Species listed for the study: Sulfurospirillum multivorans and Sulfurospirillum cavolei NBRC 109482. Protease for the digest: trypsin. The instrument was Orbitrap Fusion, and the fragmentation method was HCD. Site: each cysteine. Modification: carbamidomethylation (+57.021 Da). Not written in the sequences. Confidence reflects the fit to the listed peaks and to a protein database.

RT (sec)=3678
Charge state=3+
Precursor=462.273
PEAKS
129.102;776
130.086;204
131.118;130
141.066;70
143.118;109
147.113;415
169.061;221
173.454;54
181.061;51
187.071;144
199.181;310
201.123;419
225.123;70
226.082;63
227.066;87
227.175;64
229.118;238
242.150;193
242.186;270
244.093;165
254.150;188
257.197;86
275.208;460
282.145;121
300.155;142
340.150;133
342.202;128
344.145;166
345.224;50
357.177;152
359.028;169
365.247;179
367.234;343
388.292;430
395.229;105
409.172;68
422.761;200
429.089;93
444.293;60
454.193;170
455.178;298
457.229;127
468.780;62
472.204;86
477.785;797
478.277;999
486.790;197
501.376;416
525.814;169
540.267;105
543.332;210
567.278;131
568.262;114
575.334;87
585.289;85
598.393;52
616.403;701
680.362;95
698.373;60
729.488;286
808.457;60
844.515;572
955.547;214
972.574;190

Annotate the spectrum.
147.113	y1 +K
275.208	y2 +K
388.292	y3 +L
501.376	y4 +I
616.403	y5 +D
729.488	y6 +L
365.247	y6(2+)
844.515	y7 +D
422.761	y7(2+)
972.574	y8 +Q
486.790	y8(2+)
543.332	y9(2+) +I
187.071	b2 +EG
300.155	b3 +L
129.102	y1-18
130.086	y1-17
257.197	y2-18
598.393	y5-18
955.547	y8-17
477.785	y8-18(2+)
478.277	y8-17(2+)
169.061	b2-18
282.145	b3-18
395.229	b4-18
199.181	internal LI-28
201.123	internal DL-28
227.175	internal LI
229.118	internal DL
242.150	internal IQ
242.186	internal LK
244.093	internal QD
342.202	internal LDI
344.145	internal DLD
357.177	internal IQD
457.229	internal DLDI
472.204	internal QDLD

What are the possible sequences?
1) EGLIQDLDILKK	0.99